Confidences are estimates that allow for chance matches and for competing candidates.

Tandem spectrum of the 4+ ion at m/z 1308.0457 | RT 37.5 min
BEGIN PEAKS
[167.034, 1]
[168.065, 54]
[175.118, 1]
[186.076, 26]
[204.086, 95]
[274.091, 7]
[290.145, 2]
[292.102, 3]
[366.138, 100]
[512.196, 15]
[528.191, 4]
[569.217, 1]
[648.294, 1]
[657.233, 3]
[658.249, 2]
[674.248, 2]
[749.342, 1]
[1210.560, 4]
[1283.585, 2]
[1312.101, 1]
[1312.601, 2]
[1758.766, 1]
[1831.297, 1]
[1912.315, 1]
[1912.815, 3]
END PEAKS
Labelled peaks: nothing assigned
Best hit: none found
Neutral mass: 5228.154 Da

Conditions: Proteins were subjected to digestion with trypsin. The method of fragmentation was HCD.